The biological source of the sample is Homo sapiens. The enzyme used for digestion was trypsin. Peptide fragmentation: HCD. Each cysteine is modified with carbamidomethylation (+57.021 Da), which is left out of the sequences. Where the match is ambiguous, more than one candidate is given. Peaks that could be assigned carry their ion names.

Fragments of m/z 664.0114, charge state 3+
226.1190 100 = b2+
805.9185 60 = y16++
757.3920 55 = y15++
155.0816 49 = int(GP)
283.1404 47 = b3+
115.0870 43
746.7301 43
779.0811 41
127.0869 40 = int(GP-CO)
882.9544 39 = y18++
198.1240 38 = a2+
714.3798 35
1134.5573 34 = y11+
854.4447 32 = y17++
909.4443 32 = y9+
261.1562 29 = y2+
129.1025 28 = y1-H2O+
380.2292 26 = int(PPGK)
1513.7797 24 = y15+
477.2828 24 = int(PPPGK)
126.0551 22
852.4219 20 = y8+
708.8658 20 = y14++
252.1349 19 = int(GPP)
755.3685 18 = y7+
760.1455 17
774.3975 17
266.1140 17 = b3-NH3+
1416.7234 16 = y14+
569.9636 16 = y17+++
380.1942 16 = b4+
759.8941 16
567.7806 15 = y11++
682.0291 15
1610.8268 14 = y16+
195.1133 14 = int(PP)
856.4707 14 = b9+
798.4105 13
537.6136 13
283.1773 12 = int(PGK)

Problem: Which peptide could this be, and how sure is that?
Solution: PQGPPPPGKPQGPPPQGDNK
ID confidence: 99%